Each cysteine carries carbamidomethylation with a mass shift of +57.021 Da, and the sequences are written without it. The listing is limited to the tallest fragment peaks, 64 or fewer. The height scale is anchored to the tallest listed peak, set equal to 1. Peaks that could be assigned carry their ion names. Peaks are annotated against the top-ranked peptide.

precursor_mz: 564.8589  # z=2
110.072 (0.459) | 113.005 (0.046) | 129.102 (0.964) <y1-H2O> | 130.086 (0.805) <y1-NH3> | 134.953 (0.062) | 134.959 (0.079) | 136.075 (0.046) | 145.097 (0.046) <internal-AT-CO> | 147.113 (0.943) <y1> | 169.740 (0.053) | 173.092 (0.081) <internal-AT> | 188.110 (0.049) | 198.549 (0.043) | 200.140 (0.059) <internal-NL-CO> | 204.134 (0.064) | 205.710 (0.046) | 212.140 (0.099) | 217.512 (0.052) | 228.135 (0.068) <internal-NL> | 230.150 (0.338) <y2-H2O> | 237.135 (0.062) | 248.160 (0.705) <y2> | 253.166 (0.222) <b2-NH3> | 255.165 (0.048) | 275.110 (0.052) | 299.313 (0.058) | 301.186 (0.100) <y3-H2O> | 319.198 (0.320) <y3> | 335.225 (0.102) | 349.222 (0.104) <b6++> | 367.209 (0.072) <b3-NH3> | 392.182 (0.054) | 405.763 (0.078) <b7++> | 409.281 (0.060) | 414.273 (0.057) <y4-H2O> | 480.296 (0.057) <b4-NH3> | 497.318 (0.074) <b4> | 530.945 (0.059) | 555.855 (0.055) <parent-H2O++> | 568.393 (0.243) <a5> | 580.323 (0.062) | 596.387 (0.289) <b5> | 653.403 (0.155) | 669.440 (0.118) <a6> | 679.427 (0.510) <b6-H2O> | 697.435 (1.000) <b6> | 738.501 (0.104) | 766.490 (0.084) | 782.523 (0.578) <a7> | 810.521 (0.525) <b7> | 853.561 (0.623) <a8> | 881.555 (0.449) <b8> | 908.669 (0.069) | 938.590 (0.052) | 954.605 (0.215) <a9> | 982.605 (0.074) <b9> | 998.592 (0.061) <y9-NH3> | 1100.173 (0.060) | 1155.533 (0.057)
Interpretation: IRNLVTIATK
Certainty: high
Modified residues: none | Precursor mass error: +0.5 ppm | Explained intensity: 81% | Bond coverage: 6 of 9 | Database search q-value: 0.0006 | Species: Mus musculus

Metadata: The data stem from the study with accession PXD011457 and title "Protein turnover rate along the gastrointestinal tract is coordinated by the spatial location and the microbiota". This one is from Mus musculus. Sample details: fraction: SAX fraction pH 11. Cleavage enzyme: trypsin. Fragmentation | HCD.